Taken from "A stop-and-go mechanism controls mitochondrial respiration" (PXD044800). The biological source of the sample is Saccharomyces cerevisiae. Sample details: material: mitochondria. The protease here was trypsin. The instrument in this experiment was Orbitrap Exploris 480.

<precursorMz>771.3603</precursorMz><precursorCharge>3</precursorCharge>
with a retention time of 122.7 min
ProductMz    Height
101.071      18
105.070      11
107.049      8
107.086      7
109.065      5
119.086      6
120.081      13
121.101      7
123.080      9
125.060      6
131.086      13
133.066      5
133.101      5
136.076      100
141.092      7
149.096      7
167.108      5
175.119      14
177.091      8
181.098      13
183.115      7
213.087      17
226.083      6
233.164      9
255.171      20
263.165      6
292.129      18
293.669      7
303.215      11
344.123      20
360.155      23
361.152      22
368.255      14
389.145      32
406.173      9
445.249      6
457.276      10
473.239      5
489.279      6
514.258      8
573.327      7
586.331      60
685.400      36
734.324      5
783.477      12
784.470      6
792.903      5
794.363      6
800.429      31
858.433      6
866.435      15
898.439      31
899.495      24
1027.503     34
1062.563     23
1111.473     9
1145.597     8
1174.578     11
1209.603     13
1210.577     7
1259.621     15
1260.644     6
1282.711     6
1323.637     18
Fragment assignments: y1 = 175.119, y2 = 303.215, y4 = 489.279, y5 = 586.331, y5^2 = 293.669, y6 = 685.400, y7 = 800.429, y8 = 899.495, y9 = 1062.563, y10 = 1209.603, y11 = 1323.637, y15^2 = 898.439, b2 = 226.083, b3 = 389.145, y10-CH4SO = 1145.597, y15-CH4SO^2 = 866.435, a3 = 361.152, int. PD = 213.087, int. YQ = 292.129, int. PDF = 360.155, int. NYQ = 406.173, int. PDFI = 473.239, int. PDFINM(ox) = 734.324, immonium Q = 101.071, immonium F = 120.081, immonium Y = 136.076
Leading candidate: (pyro)-QNYQPDFINM(ox)YVDVPGEKR (prob. 0.99)
Molecular formula: C103H150N26O33S; Mass error: +0.5 ppm; Intensity explained: 62%; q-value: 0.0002; Protein's organism: Saccharomyces cerevisiae; Order taken from the database: Q1-N2, P5-I8, G16-E17